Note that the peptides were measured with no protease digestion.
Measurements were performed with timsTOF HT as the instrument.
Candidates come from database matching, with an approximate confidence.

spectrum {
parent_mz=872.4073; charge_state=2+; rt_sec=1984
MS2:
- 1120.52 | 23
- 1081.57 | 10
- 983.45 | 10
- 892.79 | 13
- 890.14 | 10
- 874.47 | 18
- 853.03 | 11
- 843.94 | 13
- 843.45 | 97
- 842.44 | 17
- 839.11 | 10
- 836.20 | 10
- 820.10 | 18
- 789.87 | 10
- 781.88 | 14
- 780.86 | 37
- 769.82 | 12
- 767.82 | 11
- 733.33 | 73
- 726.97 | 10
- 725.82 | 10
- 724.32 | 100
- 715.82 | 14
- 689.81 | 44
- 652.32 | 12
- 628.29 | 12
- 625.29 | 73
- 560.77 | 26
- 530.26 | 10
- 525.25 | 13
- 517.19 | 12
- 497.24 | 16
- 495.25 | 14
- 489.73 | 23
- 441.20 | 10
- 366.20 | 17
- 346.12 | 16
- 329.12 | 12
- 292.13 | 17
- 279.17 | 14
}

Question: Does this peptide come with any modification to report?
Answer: No reportable modification.

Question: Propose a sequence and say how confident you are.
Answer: SFGIKGGSDEAAEESLF (confident)

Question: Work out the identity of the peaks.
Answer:
279.17: y2
292.13: b3
366.20: y3
489.73: b10^2
495.25: y4
525.25: b11^2
560.77: b12^2
625.29: b13^2
689.81: b14^2
724.32: b15-18^2
733.33: b15^2
780.86: b16-18^2
789.87: b16^2
1120.52: b12

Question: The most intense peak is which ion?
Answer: Peak m/z 724.32 -> b15-18^2: the first 15 residues (SFGIKGGSDEAAEES), charge 2+ after loss of water.

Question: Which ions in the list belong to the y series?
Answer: y2, y3 and y4.

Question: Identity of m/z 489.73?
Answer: The ion observed at m/z 489.73 is b10^2. It represents the first 10 residues (SFGIKGGSDE), charge 2+.

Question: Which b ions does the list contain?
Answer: b3, b10, b11, b12, b13, b14, b15 and b16.